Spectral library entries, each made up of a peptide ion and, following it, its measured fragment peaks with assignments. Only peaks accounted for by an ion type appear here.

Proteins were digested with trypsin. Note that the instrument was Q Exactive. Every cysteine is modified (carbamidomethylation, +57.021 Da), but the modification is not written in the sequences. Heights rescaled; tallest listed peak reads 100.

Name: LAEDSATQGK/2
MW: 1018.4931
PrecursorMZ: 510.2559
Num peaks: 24
101.071 4 imm Q
101.108 4 imm K
102.056 12 imm E
129.103 71 y1-H2O
130.086 18 y1-NH3
147.113 18 y1
157.134 100 a2
173.092 14 internal AT
185.129 47 b2
201.088 7 internal AE
204.135 22 y2
230.113 6 internal TQ
314.182 7 y3-H2O
315.167 21 y3-NH3
332.193 17 y3
403.145 3 internal AEDS
433.241 28 y4
504.278 9 y5
573.304 5 y6-H2O
591.312 32 y6
706.336 30 y7
817.363 5 y8-H2O
835.385 32 y8
906.413 19 y9
Chance of being right: 0.99

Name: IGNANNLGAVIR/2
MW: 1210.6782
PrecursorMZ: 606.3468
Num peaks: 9
158.092 23 y1-NH3
171.113 13 b2
175.120 100 y1
285.157 20 b3
515.331 60 y5
628.415 30 y6
742.463 18 y7
856.502 48 y8
1098.610 33 y11
Chance of being right: 0.99

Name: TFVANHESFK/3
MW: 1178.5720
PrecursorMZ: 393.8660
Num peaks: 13
110.072 22 imm H
120.081 100 imm F
129.103 61 y1-H2O
130.087 36 y1-NH3
147.113 55 y1
221.129 46 a2
294.181 5 y2
323.147 4 internal ANH
381.215 4 y3
452.188 4 internal ANHE
492.248 4 y4-H2O
510.258 4 y4
647.314 4 y5
Chance of being right: 0.95

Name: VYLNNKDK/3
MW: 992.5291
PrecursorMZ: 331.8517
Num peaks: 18
129.103 19 y1-H2O
130.087 5 y1-NH3
136.076 100 imm Y
147.113 5 y1
228.136 2 internal LN
229.093 3 internal NN
235.144 5 a2
243.147 3 internal NK
244.129 2 y2-H2O
262.140 7 y2
358.171 2 internal NKD
390.237 4 y3
472.216 5 internal NNKD
487.256 2 y4-NH3
504.278 5 y4
601.295 7 y5-NH3
618.323 16 y5
731.405 7 y6
Chance of being right: 0.99

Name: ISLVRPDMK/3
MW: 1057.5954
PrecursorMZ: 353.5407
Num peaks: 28
101.108 2 imm K
104.054 26 imm M
112.087 7 imm R-NH3
129.103 61 y1-H2O
130.087 50 y1-NH3
147.113 63 y1
173.129 100 a2
185.165 7 internal LV-CO
201.124 32 b2
213.087 10 internal PD
213.160 3 internal LV
256.177 6 internal VR
260.144 6 y2-H2O
261.125 2 y2-NH3
278.154 49 y2
300.193 4 internal SLV
369.190 6 internal RPD
369.260 6 internal LVR
456.294 18 internal SLVR
468.258 35 internal VRPD
472.223 5 y4-H2O
490.233 8 y4
629.308 3 y5-NH3
646.337 8 y5
727.393 5 y6-H2O
728.379 6 y6-NH3
745.405 34 y6
858.484 2 y7
Chance of being right: 0.99